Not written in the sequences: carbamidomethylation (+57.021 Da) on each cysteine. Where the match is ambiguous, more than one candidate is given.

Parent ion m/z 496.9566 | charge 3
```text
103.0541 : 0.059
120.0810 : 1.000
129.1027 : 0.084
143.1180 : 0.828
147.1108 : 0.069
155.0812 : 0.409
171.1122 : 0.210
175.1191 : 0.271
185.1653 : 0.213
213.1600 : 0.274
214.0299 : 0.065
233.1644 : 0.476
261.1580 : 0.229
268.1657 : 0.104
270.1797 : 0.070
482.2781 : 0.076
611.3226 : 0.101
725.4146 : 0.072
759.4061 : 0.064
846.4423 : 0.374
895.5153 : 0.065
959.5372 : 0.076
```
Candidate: GLVLFISNDNLRK
Certainty: 0.75
Also possible: GLVLFLSNDNLRK, 0.20
Neutral mass: 1487.848 Da
Marked peaks under the best match:
147.11 y1+
759.41 y6+
846.44 y7+
171.11 b2+
270.18 b3+
129.10 y1-H2O+
143.12 a2+
185.17 internal LV-CO
213.16 internal LV
233.16 internal LF-CO
261.16 internal LF
120.08 immonium F

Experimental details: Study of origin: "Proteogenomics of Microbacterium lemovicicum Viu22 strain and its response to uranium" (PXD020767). The sample was prepared from Microbacterium sp. LEw-1055. Cleaved with trypsin. Tandem mass spectra were obtained on Q Exactive HF.